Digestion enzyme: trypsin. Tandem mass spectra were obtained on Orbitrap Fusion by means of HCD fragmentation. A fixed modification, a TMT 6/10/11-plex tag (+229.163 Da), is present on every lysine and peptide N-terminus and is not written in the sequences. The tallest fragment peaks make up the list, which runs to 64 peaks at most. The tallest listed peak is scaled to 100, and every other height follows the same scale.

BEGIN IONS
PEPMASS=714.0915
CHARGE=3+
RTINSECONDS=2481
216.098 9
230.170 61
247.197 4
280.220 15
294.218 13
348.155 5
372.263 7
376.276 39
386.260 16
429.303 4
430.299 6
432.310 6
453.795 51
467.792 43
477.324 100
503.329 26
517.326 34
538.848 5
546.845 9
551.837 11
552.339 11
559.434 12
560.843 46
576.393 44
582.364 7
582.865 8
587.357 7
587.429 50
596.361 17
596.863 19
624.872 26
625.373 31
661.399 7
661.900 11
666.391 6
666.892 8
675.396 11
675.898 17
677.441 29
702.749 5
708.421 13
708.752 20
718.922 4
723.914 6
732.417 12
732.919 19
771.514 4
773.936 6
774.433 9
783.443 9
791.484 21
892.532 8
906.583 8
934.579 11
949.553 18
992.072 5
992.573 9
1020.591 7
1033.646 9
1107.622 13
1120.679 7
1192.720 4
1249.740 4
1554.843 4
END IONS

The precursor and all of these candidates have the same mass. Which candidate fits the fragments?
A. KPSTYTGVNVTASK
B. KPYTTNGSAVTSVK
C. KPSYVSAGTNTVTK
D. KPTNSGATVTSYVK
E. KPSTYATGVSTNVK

It's C: KPSYVSAGTNTVTK.

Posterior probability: 0.99
Peak annotations: 216.098 internal TN | 230.170 cleaved tag | 294.218 b1++ | 348.155 internal PSY | 376.276 y1 | 386.260 b3++ | 467.792 b4++ | 477.324 y2 | 517.326 b5++ | 551.837 b6-H2O++ | 552.339 b6-H2O++ isotope | 559.434 a1 | 560.843 b6++ | 576.393 y3 | 587.357 b7-H2O++ | 587.429 b1 | 596.361 b7++ | 596.863 b7++ isotope | 624.872 b8++ | 625.373 b8++ isotope | 666.391 b9-H2O++ | 666.892 b9-H2O++ isotope | 675.396 b9++ | 675.898 b9++ isotope | 677.441 y4 | 708.421 prec-NH3+++ | 708.752 prec-NH3+++ isotope | 732.417 b10++ | 732.919 b10++ isotope | 771.514 b3 | 773.936 b11-H2O++ | 774.433 b11-NH3++ | 791.484 y5 | 892.532 y6 | 906.583 a4 | 934.579 b4 | 949.553 y7 | 1020.591 y8 | 1033.646 b5 | 1107.622 y9 | 1120.679 b6